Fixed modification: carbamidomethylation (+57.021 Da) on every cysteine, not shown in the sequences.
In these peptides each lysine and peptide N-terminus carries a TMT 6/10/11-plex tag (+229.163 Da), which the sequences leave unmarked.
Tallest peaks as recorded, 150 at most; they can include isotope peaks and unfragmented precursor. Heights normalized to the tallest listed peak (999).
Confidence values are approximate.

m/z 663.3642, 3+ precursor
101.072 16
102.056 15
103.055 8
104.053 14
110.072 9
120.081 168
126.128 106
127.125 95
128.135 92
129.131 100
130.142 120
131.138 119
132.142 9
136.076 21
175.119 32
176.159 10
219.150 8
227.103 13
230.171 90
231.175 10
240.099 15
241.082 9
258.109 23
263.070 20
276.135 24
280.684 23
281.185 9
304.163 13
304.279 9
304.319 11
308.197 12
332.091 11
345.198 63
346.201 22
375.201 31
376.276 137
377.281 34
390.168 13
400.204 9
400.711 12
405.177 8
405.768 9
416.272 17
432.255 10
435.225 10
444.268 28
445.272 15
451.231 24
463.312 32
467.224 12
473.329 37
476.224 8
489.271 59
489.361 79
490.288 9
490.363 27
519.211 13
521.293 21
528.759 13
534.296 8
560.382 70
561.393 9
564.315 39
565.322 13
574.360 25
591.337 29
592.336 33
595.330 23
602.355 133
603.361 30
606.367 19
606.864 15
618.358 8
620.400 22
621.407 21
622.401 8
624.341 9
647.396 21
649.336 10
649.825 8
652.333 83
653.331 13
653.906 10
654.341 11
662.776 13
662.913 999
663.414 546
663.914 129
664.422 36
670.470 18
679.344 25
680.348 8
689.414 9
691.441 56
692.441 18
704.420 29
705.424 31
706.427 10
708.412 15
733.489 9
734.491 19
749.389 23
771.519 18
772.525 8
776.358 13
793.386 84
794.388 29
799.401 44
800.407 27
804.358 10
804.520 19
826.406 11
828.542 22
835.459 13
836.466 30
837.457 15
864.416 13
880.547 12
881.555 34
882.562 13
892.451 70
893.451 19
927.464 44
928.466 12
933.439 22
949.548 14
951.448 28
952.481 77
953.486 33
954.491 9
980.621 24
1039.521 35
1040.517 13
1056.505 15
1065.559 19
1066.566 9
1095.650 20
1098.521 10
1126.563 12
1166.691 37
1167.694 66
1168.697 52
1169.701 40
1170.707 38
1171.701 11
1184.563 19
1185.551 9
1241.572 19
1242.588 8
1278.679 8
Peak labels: imm Q (101.072); imm E (102.056); imm M (104.053); imm F (120.081); reporter ion (126.128); reporter ion (127.125); reporter ion (128.135); reporter ion (129.131); reporter ion (130.142); reporter ion (131.138); reporter ion M+1 (132.142); imm Y (136.076); tag ion (230.171); tag ion M+1 (231.175); y_1 (376.276); y_1 M+1 (377.281); internal-FQE (405.177); y_2 (489.361); y_2 M+1 (490.363); b_3 (521.293); a_4 (624.341); b_4 (652.333); b_4 M+1 (653.331); y_4 (691.441); y_4 M+1 (692.441); b_5 (799.401); b_5 M+1 (800.407); y_5 (804.520); b_6 (927.464); b_6 M+1 (928.466); b_7 (1056.505); b_8 (1184.563)
Interpretation: YGAMFQEQLMALK, confident
PTMs: only the fixed ones
Elemental formula: C85[13C]8H148N18[15N]2O23S2
Theoretical neutral mass: 1987.0677 Da
Backbone bonds with an ion: 9 of 12
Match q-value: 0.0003
Protein: Nuclear mitotic apparatus protein 1 (Numa1, F1LW91)
Position in protein: 821-833
Organism: Rattus norvegicus
Precursor neutral mass: 1987.071 Da
Probable co-eluting peptide: TTYLEDLPPLPEYELSPSK (4+), giving y_2 (463.312); b_3 (595.330); y_4 (647.396); b_4 (708.412); b_5 (837.457); b_6 (952.481); y_9 (1278.679)

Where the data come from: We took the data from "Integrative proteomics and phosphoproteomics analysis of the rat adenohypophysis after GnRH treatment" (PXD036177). Taxon: Rattus norvegicus. For digestion, trypsin was used. MS instrument: Q Exactive HF | fragmentation: HCD.